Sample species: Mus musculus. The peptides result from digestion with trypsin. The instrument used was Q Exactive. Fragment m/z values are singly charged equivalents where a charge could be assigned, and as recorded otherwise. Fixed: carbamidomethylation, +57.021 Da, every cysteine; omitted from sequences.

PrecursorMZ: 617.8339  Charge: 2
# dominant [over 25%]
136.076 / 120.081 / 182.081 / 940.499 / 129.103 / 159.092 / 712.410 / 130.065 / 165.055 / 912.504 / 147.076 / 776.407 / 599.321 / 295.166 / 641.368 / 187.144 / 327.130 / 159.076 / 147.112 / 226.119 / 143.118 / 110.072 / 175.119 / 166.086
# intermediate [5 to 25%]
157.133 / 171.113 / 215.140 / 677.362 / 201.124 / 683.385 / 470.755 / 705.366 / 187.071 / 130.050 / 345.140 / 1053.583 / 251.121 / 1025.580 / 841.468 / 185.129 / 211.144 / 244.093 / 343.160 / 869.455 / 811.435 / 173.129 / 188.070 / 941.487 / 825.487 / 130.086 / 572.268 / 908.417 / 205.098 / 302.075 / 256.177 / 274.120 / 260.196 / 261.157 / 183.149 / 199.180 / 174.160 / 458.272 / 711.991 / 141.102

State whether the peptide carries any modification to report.
No modification to report.

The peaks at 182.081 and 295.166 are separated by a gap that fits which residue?
The separation is 113.085, consistent with leucine or isoleucine (L/I) at residue mass 113.084.

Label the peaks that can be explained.
y1+ +Y at 182.081; y2+ +L at 295.166; b2+ +LT at 215.140; b4+ +SR at 458.272; b6+ +PQ at 683.385; b7+ +W at 869.455; b8+ +A at 940.499; b8++ at 470.755; b9+ +L at 1053.583; a2+ at 187.144; a7+ at 841.468; a8+ at 912.504; imm(Y) at 136.076; imm(W) at 159.092

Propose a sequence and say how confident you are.
LTSRPQWALY
Estimated probability: 99%
Alternatives: none

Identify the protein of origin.
Piwi-like protein 1 (Piwil1, Q9JMB7), residues 122 to 131.

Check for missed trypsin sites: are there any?
Missed sites: 0.

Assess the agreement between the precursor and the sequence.
Calculation gives m/z 617.8326, hence an error of +2.1 ppm.

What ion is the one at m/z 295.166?
At m/z 295.166 the ion is y2+, which denotes the last 2 residues (LY), charge 1+.